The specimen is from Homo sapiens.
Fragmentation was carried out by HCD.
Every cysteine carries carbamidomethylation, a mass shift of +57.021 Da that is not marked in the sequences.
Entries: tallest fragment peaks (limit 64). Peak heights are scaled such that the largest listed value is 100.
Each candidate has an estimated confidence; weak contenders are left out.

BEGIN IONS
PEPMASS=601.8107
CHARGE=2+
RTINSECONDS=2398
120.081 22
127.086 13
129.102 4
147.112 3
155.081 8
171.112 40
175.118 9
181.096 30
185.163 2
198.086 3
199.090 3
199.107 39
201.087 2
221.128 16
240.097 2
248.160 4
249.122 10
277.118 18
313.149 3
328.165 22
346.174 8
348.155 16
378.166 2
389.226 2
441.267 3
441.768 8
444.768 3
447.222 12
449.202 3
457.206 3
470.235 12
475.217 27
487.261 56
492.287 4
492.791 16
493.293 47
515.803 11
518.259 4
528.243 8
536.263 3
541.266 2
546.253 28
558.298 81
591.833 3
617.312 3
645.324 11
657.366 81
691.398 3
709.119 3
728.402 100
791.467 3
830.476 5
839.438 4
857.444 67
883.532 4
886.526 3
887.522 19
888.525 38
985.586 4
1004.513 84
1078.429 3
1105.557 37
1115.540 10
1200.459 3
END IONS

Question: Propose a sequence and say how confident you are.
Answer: PTFEAVAPQSR (very high, 99%)

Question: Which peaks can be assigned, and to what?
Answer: 175.118 [y1], 487.261 [y4], 558.298 [y5], 657.366 [y6], 728.402 [y7], 857.444 [y8], 1004.513 [y9], 1105.557 [y10], 199.107 [b2], 346.174 [b3], 475.217 [b4], 546.253 [b5], 645.324 [b6], 470.235 [y4-NH3], 541.266 [y5-NH3], 839.438 [y8-H2O], 181.096 [b2-H2O], 328.165 [b3-H2O], 457.206 [b4-H2O], 528.243 [b5-H2O], 171.112 [a2], 447.222 [a4], 518.259 [a5], 201.087 [internal EA], 221.128 [internal TF-CO], 249.122 [internal TF], 277.118 [internal FE], 313.149 [internal PQS], 348.155 [internal FEA], 378.166 [internal TFE], 449.202 [internal TFEA], 120.081 [imm(F)]

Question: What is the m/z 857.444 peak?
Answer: mz=857.444; ion=y8; description=the last 8 residues (EAVAPQSR), charge 1+

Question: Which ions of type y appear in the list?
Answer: y1, y4, y5, y6, y7, y8, y9 and y10.

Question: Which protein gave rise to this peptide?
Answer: HAUS augmin-like complex subunit 5 (HAUS5, O94927), residues 431 to 441.